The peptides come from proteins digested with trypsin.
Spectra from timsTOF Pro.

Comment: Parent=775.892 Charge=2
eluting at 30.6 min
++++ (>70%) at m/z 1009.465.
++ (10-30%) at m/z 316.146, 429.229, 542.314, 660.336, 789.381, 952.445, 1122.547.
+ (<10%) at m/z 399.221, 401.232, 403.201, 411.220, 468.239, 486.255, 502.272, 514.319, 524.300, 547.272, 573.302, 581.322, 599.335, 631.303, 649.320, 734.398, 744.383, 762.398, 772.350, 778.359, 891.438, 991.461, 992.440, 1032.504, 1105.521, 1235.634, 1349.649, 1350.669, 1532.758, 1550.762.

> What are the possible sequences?
SIDLIGYESAVNNR [99%]

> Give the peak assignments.
316.146 (b3), 399.221 (int DLIG), 403.201 (y3), 411.220 (b4-H2O), 429.229 (b4), 502.272 (y4), 514.319 (a5), 524.300 (b5-H2O), 542.314 (b5), 573.302 (y5), 581.322 (b6-H2O), 599.335 (b6), 660.336 (y6), 734.398 (a7), 744.383 (b7-H2O), 762.398 (b7), 772.350 (y7-NH3), 789.381 (y7), 891.438 (b8), 952.445 (y8), 991.461 (y9-H2O), 992.440 (y9-NH3), 1009.465 (y9), 1105.521 (y10-NH3), 1122.547 (y10), 1235.634 (y11), 1350.669 (y12), 1550.762 (precursor)